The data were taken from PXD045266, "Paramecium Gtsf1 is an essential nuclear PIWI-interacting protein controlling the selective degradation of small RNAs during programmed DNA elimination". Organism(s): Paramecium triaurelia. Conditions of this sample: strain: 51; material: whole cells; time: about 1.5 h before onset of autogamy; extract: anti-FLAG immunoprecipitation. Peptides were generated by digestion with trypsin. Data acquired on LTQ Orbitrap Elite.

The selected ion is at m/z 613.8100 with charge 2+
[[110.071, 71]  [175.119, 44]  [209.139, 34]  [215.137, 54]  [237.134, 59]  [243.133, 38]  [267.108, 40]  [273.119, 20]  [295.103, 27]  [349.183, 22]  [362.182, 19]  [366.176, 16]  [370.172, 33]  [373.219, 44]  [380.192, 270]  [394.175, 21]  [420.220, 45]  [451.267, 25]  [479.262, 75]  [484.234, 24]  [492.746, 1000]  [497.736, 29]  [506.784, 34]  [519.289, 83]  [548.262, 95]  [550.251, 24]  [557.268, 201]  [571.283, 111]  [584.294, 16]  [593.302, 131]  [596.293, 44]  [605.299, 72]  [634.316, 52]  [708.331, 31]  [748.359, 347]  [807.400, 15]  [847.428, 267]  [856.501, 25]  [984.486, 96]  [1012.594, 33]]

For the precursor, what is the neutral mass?
1225.605 Da, obtained as 2 × (m/z − 1.00728).

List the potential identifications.
1. IEHVNDVASSR 0.99

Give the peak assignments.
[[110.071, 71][immonium H]  [175.119, 44][y(1)]  [209.139, 34][int HV-CO]  [215.137, 54][a(2)]  [237.134, 59][int HV]  [243.133, 38][b(2)]  [267.108, 40][int EH]  [273.119, 20][?]  [295.103, 27][?]  [349.183, 22][y(3)]  [362.182, 19][b(3)-H2O]  [366.176, 16][int EHV]  [370.172, 33][?]  [373.219, 44][?]  [380.192, 270][b(3)]  [394.175, 21][?]  [420.220, 45][y(4)]  [451.267, 25][a(4)]  [479.262, 75][b(4)]  [484.234, 24][y(9)-NH3^2]  [492.746, 1000][y(9)^2]  [497.736, 29][?]  [506.784, 34][?]  [519.289, 83][y(5)]  [548.262, 95][y(10)-H2O^2]  [550.251, 24][?]  [557.268, 201][y(10)^2]  [571.283, 111][?]  [584.294, 16][?]  [593.302, 131][b(5)]  [596.293, 44][?]  [605.299, 72][p-NH3^2]  [634.316, 52][y(6)]  [708.331, 31][b(6)]  [748.359, 347][y(7)]  [807.400, 15][b(7)]  [847.428, 267][y(8)]  [856.501, 25][?]  [984.486, 96][y(9)]  [1012.594, 33][?]]
Likely co-fragmented peptide: SQGVNQLKPTR/2 at m/z 614.35, with b(3) = 273.119 | y(3) = 373.219 | y(7) = 856.501 | y(9) = 1012.594